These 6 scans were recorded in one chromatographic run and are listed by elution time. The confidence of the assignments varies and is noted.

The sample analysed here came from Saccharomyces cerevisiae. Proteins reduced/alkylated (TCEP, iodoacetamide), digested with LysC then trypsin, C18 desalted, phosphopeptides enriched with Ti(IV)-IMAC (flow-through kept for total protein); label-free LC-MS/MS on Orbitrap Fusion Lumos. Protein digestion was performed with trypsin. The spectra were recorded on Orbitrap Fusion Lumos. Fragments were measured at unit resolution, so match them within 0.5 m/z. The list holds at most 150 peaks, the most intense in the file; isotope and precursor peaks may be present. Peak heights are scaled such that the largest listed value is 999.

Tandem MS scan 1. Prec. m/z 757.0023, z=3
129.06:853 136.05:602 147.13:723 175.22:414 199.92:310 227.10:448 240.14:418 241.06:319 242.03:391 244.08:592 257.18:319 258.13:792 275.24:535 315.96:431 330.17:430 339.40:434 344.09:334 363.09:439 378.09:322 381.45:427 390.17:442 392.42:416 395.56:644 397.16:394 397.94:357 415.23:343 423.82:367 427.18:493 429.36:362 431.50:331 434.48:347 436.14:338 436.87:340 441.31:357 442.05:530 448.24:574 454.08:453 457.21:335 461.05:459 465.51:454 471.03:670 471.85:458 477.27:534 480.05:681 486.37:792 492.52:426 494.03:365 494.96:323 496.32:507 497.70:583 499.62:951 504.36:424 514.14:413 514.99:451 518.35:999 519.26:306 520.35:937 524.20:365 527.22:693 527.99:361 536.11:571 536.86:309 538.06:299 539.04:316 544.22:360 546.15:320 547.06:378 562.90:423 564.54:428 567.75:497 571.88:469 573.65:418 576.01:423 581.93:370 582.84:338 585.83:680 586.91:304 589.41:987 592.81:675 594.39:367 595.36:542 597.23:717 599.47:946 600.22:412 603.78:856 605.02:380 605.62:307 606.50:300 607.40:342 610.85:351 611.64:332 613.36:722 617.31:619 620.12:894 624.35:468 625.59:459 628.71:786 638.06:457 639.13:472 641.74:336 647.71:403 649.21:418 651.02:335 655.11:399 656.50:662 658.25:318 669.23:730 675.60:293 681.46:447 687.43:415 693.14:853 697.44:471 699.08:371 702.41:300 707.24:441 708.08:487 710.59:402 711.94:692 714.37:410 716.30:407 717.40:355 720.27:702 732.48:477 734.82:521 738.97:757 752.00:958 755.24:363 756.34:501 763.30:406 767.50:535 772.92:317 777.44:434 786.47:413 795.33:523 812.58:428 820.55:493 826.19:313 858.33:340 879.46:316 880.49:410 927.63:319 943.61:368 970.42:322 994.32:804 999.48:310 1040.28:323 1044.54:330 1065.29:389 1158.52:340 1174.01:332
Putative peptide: RSNS[Phospho]SVTNNFSNQYAQDQK via the M+1 peak [0.35] / RSNSS[Phospho]VTNNFSNQYAQDQK via the M+1 peak [0.30] / RS[Phospho]NSSVTNNFSNQYAQDQK via the M+1 peak [0.15] / RSNSSVT[Phospho]NNFSNQYAQDQK via the M+1 peak [0.05]
Same sequence; the site is what is uncertain.
Taxon: Saccharomyces cerevisiae
Peak identities, taking the likeliest candidate: y4+ (518.35); y5+ (589.41); y8+ (994.32); y1+ (147.13); immonium Y (136.05); b2+ (244.08); y2+ (275.24); b11++ (638.06); y3+ (390.17); a3+ (330.17); y7+ (880.49); b10++ (594.39); y4+ 13C (519.26); b18-H3PO4+++ (675.60)

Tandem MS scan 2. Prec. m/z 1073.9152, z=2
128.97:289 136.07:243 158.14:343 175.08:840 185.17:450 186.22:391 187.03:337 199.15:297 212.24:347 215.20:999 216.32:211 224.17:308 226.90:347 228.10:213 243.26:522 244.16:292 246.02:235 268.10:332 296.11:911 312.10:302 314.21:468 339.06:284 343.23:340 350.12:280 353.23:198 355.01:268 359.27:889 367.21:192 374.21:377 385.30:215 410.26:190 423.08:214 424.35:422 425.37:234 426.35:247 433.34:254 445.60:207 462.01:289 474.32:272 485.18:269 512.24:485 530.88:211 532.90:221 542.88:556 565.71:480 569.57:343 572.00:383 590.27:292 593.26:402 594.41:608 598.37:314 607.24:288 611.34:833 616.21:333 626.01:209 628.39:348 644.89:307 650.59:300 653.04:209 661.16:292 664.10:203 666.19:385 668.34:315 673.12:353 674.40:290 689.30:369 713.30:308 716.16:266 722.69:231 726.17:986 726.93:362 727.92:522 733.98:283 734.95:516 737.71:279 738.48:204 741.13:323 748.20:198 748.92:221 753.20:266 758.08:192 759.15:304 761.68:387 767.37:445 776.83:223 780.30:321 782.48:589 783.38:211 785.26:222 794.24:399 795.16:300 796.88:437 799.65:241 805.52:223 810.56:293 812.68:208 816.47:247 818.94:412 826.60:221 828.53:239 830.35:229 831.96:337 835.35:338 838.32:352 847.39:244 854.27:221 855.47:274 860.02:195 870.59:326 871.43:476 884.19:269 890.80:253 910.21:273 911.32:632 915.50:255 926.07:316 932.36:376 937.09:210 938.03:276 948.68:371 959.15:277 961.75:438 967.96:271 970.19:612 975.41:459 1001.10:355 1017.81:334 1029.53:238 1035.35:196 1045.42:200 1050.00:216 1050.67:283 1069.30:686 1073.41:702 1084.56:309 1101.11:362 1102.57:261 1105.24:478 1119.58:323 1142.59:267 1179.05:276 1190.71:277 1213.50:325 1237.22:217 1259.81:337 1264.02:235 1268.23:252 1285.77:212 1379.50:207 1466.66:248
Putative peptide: ELAAVS[Phospho]S[Phospho]DEDNEDHDIAR via the M+1 peak [0.99]
Mods: phosphorylation on S6 and phosphorylation on S7
Taxon: Saccharomyces cerevisiae
Peak identities: a2+ (215.20); y3+ (359.27); y1+ (175.08); y5+ (611.34); y9++ (542.88); b2+ (243.26); b3+ (314.21); b8-H3PO4+ (835.35); y13++ (831.96); y10+ (1213.50); y9+ (1084.56); y10++ (607.24); y7+ (855.47); y4+ (474.32); b4+ (385.30); b4-H2O+ (367.21)

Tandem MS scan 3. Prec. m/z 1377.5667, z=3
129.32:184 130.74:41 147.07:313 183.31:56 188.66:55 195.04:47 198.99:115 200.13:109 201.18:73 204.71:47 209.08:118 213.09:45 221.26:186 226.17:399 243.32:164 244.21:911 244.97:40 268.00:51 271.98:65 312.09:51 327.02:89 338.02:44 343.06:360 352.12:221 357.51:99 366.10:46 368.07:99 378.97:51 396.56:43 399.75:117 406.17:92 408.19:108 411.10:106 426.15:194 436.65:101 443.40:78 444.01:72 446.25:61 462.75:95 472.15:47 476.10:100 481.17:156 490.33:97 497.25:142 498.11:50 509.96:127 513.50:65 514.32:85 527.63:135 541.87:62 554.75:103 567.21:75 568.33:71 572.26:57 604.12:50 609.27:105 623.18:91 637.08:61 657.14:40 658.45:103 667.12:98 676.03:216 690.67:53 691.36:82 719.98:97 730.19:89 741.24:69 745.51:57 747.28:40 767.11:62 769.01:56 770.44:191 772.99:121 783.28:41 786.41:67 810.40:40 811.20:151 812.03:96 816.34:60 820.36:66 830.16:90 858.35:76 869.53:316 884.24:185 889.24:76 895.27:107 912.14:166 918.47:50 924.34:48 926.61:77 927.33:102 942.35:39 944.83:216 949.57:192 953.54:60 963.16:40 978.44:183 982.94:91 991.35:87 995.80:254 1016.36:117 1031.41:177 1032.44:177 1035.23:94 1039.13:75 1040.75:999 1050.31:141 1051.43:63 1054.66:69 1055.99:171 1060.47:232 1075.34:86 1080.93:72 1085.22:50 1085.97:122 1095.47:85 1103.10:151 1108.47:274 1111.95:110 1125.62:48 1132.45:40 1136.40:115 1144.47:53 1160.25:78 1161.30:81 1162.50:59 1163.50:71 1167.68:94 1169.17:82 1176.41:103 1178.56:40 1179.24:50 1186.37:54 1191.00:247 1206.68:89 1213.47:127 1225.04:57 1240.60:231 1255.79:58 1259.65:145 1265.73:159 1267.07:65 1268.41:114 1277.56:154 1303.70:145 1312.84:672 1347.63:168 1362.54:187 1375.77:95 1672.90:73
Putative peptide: RNPELTRGEYYNQDNNDGLEEDES[Phospho]ES[Phospho]EQEADVPK via the M+1 peak [0.70] / something unlisted [0.30]
Peak identities: b17++ (1040.75); y2+ (244.21); y2-H2O+ (226.17); y3+ (343.06); y1+ (147.07); b11-NH3+ (1362.54); b4+ (497.25); y6+ (658.45); b3+ (368.07); b8++ (462.75); b16++ (982.94); b27++ (1672.90); y7+ (786.41); b4+ 13C (498.11); b8+ (924.34)

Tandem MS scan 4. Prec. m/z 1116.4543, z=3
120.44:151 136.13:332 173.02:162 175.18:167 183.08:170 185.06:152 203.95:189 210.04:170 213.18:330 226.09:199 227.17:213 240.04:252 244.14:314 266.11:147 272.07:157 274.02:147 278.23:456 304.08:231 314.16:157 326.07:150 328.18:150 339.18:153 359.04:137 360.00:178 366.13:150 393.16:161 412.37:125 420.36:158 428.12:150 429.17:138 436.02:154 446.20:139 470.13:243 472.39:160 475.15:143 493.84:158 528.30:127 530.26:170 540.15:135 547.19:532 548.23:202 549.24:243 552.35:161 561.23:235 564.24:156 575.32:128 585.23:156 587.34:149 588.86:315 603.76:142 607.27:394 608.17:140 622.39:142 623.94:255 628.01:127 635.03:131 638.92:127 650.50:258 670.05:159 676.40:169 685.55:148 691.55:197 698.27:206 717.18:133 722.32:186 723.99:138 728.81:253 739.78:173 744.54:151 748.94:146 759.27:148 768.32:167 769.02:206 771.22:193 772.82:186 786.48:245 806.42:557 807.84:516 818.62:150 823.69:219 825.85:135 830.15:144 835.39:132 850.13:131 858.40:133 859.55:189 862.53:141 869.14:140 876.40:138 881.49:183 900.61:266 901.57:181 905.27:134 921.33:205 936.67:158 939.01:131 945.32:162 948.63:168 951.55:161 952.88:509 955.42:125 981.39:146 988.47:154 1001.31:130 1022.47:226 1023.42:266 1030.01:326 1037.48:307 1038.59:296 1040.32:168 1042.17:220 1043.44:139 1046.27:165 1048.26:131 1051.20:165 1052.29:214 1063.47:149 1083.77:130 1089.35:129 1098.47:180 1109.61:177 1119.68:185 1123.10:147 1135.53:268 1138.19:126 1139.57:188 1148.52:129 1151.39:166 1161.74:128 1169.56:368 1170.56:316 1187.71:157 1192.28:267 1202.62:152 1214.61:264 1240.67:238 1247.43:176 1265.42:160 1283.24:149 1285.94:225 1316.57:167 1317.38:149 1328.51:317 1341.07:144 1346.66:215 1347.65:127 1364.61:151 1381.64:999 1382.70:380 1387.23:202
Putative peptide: GSS[Phospho]DVSSREC[Carbamidomethyl]SLVYNEDPDFTDGTTPC[Carbamidomethyl]DR via the M+1 peak [0.30] / GSSDVS[Phospho]SREC[Carbamidomethyl]SLVYNEDPDFTDGTTPC[Carbamidomethyl]DR via the M+1 peak [0.20] / GSSDVSSREC[Carbamidomethyl]S[Phospho]LVYNEDPDFTDGTTPC[Carbamidomethyl]DR via the M+1 peak [0.10] / GSSDVSS[Phospho]REC[Carbamidomethyl]SLVYNEDPDFTDGTTPC[Carbamidomethyl]DR via the M+1 peak [0.10] / something unlisted [0.30]
Same sequence; the site is what is uncertain.
Peak identities, taking the likeliest candidate: y12+ (1381.64); y7+ (806.42); y4+ (547.19); y12+ 13C (1382.70); y10+ (1169.56); immonium Y (136.13); b12-NH3+ (1328.51); y10+ 13C (1170.56); y9+ (1022.47); b13-H3PO4+ (1346.66); y8+ (921.33); y4+ 13C (548.23); y1+ (175.18); prec-H3PO4+++ (1083.77); b13-H3PO4+ 13C (1347.65)

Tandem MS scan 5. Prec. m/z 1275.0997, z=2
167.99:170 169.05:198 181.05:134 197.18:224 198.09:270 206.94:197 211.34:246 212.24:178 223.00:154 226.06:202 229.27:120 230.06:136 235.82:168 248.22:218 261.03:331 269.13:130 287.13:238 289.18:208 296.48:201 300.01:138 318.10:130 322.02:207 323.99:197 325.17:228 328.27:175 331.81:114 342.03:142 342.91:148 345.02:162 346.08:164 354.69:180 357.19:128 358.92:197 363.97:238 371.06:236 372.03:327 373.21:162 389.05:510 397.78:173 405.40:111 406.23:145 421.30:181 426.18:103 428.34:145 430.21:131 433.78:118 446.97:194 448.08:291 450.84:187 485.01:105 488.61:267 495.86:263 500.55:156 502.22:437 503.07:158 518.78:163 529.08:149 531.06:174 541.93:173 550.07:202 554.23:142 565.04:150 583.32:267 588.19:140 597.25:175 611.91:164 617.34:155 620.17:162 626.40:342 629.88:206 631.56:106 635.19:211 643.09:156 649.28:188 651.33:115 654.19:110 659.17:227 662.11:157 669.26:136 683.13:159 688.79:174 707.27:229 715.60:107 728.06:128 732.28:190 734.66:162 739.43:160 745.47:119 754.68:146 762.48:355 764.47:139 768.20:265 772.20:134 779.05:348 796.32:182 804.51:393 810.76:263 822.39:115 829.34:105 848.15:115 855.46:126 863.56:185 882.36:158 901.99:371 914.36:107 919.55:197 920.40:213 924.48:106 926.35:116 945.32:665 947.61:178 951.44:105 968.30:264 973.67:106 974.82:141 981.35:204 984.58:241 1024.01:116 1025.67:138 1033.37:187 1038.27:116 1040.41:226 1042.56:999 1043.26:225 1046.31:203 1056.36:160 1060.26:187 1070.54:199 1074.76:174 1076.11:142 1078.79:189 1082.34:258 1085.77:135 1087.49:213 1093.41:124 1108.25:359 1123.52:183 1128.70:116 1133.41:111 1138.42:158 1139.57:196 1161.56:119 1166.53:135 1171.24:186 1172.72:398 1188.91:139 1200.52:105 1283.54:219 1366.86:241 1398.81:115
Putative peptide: DGNFPTFSNNANNLPNDVDIQNK via the M+1 peak [0.55] / something unlisted [0.45]
Peak identities: y9+ (1042.56); y8+ (945.32); y3+ (389.05); y4+ (502.22); b7+ (779.05); y11-H2O++ (626.40); y2+ (261.03); y3-NH3+ (372.03); y3-H2O+ (371.06); b5+ (531.06); y10-NH3+ (1138.42); y5+ (617.34); b8-H2O+ (848.15)

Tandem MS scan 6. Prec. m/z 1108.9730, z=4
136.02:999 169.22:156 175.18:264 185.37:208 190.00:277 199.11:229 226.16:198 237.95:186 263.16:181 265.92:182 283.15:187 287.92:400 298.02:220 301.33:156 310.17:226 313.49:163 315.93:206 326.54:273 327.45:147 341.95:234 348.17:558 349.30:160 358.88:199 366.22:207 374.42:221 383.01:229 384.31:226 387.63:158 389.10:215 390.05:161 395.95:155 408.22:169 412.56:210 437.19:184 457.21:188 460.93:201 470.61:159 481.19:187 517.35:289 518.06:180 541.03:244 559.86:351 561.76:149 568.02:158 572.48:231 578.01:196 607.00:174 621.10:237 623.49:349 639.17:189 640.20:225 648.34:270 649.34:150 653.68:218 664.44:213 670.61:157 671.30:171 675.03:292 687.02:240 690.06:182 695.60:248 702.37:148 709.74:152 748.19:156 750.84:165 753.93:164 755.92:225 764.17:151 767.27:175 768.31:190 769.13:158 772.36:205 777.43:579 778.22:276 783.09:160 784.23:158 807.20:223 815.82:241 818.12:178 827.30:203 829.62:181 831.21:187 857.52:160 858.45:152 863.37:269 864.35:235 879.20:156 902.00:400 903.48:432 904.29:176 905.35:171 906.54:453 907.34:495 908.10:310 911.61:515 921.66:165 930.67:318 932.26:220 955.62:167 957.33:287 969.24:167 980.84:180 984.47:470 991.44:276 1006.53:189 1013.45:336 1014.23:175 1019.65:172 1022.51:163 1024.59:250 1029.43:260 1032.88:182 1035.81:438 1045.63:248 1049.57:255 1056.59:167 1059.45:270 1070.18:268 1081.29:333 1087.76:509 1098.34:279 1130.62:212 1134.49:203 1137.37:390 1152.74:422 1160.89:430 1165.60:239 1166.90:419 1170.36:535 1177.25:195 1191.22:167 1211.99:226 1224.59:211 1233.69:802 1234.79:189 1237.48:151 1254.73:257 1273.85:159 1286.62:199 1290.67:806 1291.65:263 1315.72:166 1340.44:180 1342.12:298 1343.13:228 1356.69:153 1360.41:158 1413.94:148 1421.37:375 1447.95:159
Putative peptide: DSYVS[Phospho]DDVANSTERYNLSPSPEDEDFEGPTEEEMQTLR via the M+1 peak [0.20] / DSYVSDDVANSTERYNLS[Phospho]PSPEDEDFEGPTEEEMQTLR via the M+1 peak [0.20] / DS[Phospho]YVSDDVANSTERYNLSPSPEDEDFEGPTEEEMQTLR via the M+1 peak [0.20] / DSYVSDDVANSTERYNLSPS[Phospho]PEDEDFEGPTEEEMQTLR via the M+1 peak [0.15] / something unlisted [0.25]
Same sequence; the site is what is uncertain.
Peak identities, taking the likeliest candidate: immonium Y (136.02); y11+ (1290.67); y10+ (1233.69); y6+ (777.43); b3-H2O+ (348.17); y7+ (906.54); y8+ (1035.81); y4+ (517.35); y5+ (648.34); b8-H3PO4+ (863.37); y1+ or a2+ (175.18); y11+ 13C (1291.65); b3+ (366.22); y10+ 13C (1234.79)